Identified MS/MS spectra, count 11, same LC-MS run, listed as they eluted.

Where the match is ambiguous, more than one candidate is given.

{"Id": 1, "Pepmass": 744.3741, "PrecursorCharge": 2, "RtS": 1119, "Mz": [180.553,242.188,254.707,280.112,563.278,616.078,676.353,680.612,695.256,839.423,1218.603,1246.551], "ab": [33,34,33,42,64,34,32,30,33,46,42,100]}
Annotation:
563.278 y_5
676.353 y_6 +I
839.423 y_7 +Y
1246.551 y_10 +DEY
242.188 b_2 +IK
Ranking:
1. IKDEYYINNTSK, good, 90%
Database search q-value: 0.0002

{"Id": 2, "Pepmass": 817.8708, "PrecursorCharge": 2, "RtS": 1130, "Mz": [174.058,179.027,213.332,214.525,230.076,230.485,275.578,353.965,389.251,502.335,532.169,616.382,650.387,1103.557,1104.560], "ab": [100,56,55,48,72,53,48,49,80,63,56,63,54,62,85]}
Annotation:
389.251 y_3 +NKK
502.335 y_4 +I
616.382 y_5 +N
1103.557 y_9
174.058 b_1 +(+42.01)-M
532.169 b_4 +DNE
230.076 internal DN
1104.560 y_9 isotope
Ranking:
1. (+42.01)-MDNEC(+57.02)NNVNINKK, good, 90%
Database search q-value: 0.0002

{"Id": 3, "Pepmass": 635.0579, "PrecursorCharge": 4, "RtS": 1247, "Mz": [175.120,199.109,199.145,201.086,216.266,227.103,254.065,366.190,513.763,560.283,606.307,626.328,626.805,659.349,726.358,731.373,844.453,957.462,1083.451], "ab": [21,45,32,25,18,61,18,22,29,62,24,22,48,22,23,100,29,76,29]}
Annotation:
731.373 y_6
366.190 y_6²⁺
957.462 y_8 +PE
201.086 b_2 +AE
513.763 b_9²⁺
626.805 b_11²⁺ +PE
726.358 b_13²⁺ +QA
199.109 internal PT
227.103 internal EP
Ranking:
1. AEVKKEDEPPEQAEPEPTEAWK, good, 90%
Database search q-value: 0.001

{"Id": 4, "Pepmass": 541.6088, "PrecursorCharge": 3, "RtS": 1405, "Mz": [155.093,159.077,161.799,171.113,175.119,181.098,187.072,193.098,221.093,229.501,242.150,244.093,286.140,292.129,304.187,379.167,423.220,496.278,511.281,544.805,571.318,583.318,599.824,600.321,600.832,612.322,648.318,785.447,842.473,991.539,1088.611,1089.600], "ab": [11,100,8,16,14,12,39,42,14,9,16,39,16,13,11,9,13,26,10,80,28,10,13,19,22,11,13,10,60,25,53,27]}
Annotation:
991.539 y_8
496.278 y_8²⁺
1088.611 y_9 +P
544.805 y_9²⁺
187.072 b_2 +DA
244.093 b_3 +G
599.824 y_10-H2O²⁺
600.321 y_10-NH3²⁺
159.077 a_2
193.098 internal GY-CO
221.093 internal GY
292.129 internal YQ
Ranking:
1. DAGYQPPLDEKYVK, good, 90%
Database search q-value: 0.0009

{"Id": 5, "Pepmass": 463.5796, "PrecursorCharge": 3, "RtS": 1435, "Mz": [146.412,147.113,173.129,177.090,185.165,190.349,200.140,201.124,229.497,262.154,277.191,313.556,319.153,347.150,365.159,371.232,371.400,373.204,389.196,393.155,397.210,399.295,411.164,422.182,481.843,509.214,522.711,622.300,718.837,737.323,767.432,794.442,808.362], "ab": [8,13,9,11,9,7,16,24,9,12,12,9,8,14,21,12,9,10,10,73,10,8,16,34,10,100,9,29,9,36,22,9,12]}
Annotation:
262.154 y_2 +SR
422.182 y_3 +C(+57.02)
509.214 y_4 +S
622.300 y_5 +L
737.323 y_6 +D
808.362 y_7 +A
371.232 b_3 +LKE
767.432 b_7
173.129 internal LS-CO
201.124 internal LS
397.210 internal PLAD
Ranking:
1. LKEPLADLSC(+57.02)SR, firm, 99%
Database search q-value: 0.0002

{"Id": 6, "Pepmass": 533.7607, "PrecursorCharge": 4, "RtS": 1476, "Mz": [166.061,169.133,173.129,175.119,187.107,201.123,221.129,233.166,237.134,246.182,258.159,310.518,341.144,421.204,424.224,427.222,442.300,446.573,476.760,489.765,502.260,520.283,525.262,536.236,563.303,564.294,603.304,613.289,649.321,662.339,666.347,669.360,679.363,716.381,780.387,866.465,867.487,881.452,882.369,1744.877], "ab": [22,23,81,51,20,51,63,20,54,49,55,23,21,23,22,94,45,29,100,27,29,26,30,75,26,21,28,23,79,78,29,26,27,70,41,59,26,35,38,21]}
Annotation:
246.182 y_2 +VK
173.129 y_3²⁺ +V
442.300 y_4 +P
662.339 y_12²⁺
536.236 b_4
649.321 b_5 +I
Ranking:
1. KYEDIC(+57.02)PTSHNMDVPVVK, good, 90%
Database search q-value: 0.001

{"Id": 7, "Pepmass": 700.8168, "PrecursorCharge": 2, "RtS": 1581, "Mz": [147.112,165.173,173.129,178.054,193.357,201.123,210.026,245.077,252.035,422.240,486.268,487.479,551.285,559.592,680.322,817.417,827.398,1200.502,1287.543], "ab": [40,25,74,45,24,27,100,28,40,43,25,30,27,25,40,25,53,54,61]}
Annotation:
147.112 y_1 +K
422.240 y_3 +FQ
551.285 y_4 +E
680.322 y_5 +E
827.398 y_6 +F
1200.502 y_9 +DEE
1287.543 y_10 +S
201.123 b_2 +LS
173.129 a_2
245.077 internal DE
Ranking:
1. LSDEEFEEFQK, firm, 99%
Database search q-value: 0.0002

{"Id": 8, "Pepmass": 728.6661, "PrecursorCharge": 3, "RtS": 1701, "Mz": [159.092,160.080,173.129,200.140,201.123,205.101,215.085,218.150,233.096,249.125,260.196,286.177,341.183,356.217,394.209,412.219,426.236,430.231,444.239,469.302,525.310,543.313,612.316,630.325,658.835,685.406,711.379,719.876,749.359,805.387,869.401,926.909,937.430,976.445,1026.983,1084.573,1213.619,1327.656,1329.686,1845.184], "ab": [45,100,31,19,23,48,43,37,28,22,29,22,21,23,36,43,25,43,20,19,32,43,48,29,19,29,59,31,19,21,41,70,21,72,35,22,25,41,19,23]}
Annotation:
218.150 y_2 +AK
658.835 y_11²⁺
869.401 y_14²⁺ +EYE
926.909 y_15²⁺ +D
976.445 y_16²⁺ +V
1026.983 y_17²⁺ +T
233.096 b_2 +MT
200.140 y_2-H2O
201.123 y_2-NH3
215.085 b_2-H2O
205.101 a_2
Ranking:
1. MTVDEYEDRSFTYSELAK, good, 90%
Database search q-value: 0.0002

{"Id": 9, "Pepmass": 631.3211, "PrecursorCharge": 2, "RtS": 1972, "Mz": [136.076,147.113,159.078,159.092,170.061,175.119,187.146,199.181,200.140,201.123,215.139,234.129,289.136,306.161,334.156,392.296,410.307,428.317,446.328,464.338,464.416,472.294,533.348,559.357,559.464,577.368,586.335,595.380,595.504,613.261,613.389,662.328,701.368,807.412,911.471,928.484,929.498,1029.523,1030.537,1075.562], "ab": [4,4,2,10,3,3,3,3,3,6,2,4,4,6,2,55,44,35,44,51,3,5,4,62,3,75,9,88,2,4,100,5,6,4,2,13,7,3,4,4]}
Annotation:
175.119 y_1 +R
472.294 y_4 +PSI
586.335 y_5 +N
701.368 y_6 +D
928.484 y_8 +NL
1075.562 y_9 +F
334.156 b_2 +WF
911.471 y_8-NH3
306.161 a_2
159.092 immonium W
Ranking:
1. WFNLDNPSIR, good, 90%
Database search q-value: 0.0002

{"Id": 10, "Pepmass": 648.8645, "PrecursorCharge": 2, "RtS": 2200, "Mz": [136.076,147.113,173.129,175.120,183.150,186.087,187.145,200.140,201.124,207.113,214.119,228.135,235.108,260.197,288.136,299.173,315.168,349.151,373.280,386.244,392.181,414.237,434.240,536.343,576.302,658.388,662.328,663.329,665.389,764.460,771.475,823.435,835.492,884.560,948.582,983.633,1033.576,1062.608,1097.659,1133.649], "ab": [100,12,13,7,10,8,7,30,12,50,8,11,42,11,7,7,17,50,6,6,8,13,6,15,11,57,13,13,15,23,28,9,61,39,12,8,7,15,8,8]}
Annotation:
147.113 y_1 +K
260.197 y_2 +L
373.280 y_3 +L
536.343 y_4 +Y
665.389 y_5 +E
764.460 y_6 +V
835.492 y_7 +A
948.582 y_8 +I
1062.608 y_9 +N
1133.649 y_10 +A
235.108 b_2 +YA
349.151 b_3 +N
207.113 a_2
186.087 internal AN
200.140 internal NI-CO
228.135 internal NI
299.173 internal ANI
392.181 internal VEY
136.076 immonium Y
Ranking:
1. YANIAVEYLLK, firm, 99%
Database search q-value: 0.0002

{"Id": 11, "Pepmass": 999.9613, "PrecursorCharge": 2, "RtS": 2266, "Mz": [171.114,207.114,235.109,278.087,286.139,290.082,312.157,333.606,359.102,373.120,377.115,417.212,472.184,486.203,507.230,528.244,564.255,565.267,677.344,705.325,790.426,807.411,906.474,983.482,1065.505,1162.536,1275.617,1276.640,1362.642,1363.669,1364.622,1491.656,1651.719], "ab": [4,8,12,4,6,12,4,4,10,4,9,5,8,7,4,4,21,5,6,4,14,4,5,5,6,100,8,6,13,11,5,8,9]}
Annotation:
507.230 y_4
564.255 y_5 +G
677.344 y_6 +I
790.426 y_7 +L
1162.536 y_10 +PC(+57.02)D
1275.617 y_11 +L
1362.642 y_12 +S
1651.719 y_14 +C(+57.02)E
235.109 b_2 +SF
207.114 a_2
171.114 internal IG
290.082 internal C(+57.02)E
359.102 internal C(+57.02)ES-H2O
373.120 internal PC(+57.02)D
377.115 internal C(+57.02)ES
486.203 internal LPC(+57.02)D
Ranking:
1. SFIC(+57.02)ESLPC(+57.02)DLIGMNSR, firm, 99%
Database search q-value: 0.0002

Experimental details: Sample conditions: organism: Plasmodium falciparum; strain: NF54; extract: streptavidin pull-down of biotinylated proteins; method: nanoLC-MS/MS Orbitrap Exploris 480 DDA positive mode. The proteins had been digested by trypsin. Frag. method: HCD.